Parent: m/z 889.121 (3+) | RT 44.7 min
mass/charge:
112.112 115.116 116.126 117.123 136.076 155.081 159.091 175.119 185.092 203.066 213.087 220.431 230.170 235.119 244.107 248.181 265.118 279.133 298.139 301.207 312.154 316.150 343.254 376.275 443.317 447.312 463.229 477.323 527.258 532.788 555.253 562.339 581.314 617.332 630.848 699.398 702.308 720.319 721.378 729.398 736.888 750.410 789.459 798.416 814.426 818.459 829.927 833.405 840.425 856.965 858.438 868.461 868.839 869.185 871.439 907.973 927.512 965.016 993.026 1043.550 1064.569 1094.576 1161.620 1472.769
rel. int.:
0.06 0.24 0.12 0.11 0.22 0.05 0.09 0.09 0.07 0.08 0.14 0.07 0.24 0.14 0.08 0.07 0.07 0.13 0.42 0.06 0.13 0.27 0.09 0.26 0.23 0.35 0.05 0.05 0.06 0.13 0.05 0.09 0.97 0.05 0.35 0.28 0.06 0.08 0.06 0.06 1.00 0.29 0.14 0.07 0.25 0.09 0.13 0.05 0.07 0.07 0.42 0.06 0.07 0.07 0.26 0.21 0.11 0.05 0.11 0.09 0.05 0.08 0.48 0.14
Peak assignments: 376.275: y1 +K[TMT6plex]; 447.312: y2 +A; 562.339: y3 +D; 699.398: y4 +H; 814.426: y5 +D; 927.512: y6 +I; 1064.569: y7 +H; 532.788: y7++; 1161.620: y8 +P; 581.314: y8++; 630.848: y9++ +V; 1472.769: y11 +PD; 736.888: y11++; 829.927: y12++ +W; 858.438: y13++ +G; 907.973: y14++ +V; 993.026: y16++ +GL; 1043.550: y17++ +T; 203.066: b2 +DS; 316.150: b3 +I; 298.139: b3-H2O; 720.319: b7-H2O; 833.405: b8-H2O; 185.092: internal PD-CO; 213.087: internal PD; 235.119: internal PH; 244.107: internal GW; 265.118: internal YT; 312.154: internal PDV; 463.229: internal PHID; 136.076: immonium Y; 159.091: immonium W; 230.170: tag ion
Interpretation: DSIYTTGLVGWPDVPHIDHDAK[TMT6plex]
Probability: 0.99
Modified residues: a TMT 6/10/11-plex tag on K22
Molecular formula: C118[13C]4H182N29[15N]O37
Calculated mass: 2664.3387 Da
Intensity explained: 71%
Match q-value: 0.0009
Observed mass: 2664.341 Da

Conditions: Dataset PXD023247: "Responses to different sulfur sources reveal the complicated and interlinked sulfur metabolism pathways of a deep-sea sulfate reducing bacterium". This one is from Oceanidesulfovibrio marinus. Recorded for this sample: run type: fraction series; strain: CS1; material: cells. Peptides were generated by digestion with trypsin. Instrument: Q Exactive Plus (fragmentation by HCD).